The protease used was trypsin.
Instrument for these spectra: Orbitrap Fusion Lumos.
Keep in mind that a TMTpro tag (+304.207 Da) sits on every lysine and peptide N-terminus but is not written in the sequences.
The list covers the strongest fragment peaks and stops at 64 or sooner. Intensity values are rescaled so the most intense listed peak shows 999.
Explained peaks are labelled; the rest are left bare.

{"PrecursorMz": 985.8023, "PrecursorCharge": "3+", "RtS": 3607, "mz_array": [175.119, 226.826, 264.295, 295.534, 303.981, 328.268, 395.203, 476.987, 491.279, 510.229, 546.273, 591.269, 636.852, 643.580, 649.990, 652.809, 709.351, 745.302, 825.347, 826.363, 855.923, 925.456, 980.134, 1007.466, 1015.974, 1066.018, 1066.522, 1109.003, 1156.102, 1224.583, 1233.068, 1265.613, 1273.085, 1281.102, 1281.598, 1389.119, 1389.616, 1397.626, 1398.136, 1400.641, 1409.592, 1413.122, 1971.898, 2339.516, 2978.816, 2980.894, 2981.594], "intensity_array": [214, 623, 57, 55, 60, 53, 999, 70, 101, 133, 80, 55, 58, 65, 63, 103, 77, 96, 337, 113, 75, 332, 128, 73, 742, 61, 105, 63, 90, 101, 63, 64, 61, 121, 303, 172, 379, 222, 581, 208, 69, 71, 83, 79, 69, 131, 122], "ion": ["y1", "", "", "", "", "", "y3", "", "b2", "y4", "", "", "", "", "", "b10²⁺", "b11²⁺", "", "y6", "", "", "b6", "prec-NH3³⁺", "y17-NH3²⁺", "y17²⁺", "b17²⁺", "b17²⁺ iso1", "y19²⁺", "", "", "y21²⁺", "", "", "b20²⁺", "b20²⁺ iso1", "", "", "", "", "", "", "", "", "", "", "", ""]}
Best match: GETFADGHGQLLNTNRDWEDGYR
Confidence: good
Modified residues: only the fixed ones
Calculated mass: 2954.3868 Da
Precursor error: -0.6 ppm
Explained intensity: 50%
Cleavages seen: 9 of 22
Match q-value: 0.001
Measured neutral mass: 2954.385 Da
Stretches of unproven order: G1-E2, T3-F4, A5-D6, G7-Q10, L12-D17, W18-E19, G21-Y22